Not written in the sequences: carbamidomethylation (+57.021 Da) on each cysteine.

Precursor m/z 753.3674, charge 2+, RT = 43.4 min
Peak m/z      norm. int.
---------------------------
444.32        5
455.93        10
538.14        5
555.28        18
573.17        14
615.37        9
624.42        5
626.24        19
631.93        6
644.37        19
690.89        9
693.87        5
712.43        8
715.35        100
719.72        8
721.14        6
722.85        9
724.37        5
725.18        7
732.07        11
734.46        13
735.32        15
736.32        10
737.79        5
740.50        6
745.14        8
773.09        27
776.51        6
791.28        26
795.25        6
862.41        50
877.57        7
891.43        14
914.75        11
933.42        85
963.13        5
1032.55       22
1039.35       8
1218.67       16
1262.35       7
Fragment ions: -
First choice: unknown
Precursor neutral mass: 1504.720 Da

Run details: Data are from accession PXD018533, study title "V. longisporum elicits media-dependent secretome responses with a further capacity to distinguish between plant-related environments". The sample was obtained from Verticillium longisporum. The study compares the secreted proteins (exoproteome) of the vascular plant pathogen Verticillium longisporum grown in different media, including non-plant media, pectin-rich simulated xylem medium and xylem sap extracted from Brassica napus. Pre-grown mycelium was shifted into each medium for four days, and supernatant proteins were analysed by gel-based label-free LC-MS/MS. Recorded for this sample: strain: Vl43; material: culture supernatant (exoproteome); medium: simulated xylem medium; time: 4 days in test medium after 4 days pre-culture. Proteolysis was carried out with trypsin. Run on LTQ Orbitrap Velos, fragmented with CID. Fragment tolerance: 0.5 m/z.